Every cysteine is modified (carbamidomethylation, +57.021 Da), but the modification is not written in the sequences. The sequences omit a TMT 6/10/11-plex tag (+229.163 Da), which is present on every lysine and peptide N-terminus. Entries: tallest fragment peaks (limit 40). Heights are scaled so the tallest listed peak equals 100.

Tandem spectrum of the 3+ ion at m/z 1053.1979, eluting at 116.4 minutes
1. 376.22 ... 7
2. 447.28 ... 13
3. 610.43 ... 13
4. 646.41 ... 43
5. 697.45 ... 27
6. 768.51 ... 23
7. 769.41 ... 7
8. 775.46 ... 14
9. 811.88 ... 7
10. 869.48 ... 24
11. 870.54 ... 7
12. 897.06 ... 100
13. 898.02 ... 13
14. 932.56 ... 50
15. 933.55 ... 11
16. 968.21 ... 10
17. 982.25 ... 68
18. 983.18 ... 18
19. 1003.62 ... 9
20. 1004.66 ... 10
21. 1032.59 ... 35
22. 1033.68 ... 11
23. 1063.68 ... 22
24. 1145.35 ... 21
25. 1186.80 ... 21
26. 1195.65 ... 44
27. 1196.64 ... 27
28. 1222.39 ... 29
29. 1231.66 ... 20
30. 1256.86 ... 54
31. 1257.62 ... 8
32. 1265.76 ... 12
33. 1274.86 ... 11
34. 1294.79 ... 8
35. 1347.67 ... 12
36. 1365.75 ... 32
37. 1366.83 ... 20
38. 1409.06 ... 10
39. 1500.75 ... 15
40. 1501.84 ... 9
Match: LTSDKPCCEAGDAVYYTASYAK (0.99)
PTMs: only the fixed ones
Backbone bonds with an ion: 13 of 21
Taxon: Homo sapiens
Peak assignments:
y1+	376.22
y2+	447.28
y3+	610.43
b4+	646.41
y4+	697.45
y5+	768.51
b9++	775.46
y6+	869.48
y6+ isotope	870.54
b12++	897.06
b13++	932.56
b14++	982.25
b5+	1003.62
y7+	1032.59
y7+ isotope	1033.68
b15++	1063.68
b16++	1145.35
b17-H2O++	1186.80
y8+	1195.65
y8+ isotope	1196.64
b18-H2O++	1222.39
y18++	1256.86
b19-H2O++	1265.76
b19++	1274.86
y9+	1294.79
y10+	1365.75
y10+ isotope	1366.83

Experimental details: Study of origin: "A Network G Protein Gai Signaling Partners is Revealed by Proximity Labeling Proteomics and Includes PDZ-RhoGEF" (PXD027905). organism=Homo sapiens. The study used BioID2 proximity labeling in intact cells to find proteins that selectively interact with the GTP-bound (active) form of Gαi1. Biotinylated proteins from cells expressing BioID2-tagged Gαi1 constructs, including a constitutively active mutant, were compared by TMT 10-plex quantitative proteomics. All conditions are multiplexed in one pooled, fractionated sample. Proteins were subjected to digestion with trypsin. These are CID spectra acquired on Orbitrap Fusion. MS2 resolution: low (0.5 m/z tolerance).